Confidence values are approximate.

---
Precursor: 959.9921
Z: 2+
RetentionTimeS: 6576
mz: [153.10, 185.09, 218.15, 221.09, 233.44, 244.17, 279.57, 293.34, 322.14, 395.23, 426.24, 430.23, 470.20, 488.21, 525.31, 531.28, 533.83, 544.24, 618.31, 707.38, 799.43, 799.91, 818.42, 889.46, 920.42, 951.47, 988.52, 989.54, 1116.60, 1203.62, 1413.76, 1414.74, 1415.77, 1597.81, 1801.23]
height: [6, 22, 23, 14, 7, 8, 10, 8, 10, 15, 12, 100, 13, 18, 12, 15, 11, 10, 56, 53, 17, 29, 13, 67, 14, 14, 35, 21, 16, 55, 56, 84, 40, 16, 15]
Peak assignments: y4 (430.23), y9 (889.46), y14 (1413.76), y6 (618.31), y12 (1203.62), y14(2+) (707.38), y10 (988.52), y2 (218.15), internal PS (185.09), b5-H2O (488.21), y16(2+) (799.43), y5 (531.28), internal PSPL (395.23), b2 (221.09), precursor-NH3(2+) (951.47), y8 (818.42), internal PLSQ (426.24), b3 (322.14)
Possible sequences:
#1 YGTPSPLSQVASISTPDAK, probability 99%
PTMs: none
Elemental formula: C84H135N21O30
Calculated mass: 1917.9684 Da
Mass error: +0.7 ppm
Matched intensity: 65%
Bonds covered: 11 of 18
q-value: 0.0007
Protein match: Ribosome-recycling factor (frr, P61302)
Taxon: Bdellovibrio bacteriovorus

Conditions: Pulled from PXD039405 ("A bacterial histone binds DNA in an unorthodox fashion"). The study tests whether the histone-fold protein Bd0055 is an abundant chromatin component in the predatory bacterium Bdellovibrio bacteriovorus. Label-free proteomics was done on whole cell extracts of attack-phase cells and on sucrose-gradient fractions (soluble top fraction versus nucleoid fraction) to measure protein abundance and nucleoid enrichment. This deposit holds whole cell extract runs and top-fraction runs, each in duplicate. Conditions of this sample: organism: Bdellovibrio bacteriovorus; material: cells; extract: whole cell extract; method: Q Exactive, HCD, 120 min gradient. Peptides were generated by digestion with trypsin. Peptides were fragmented with HCD.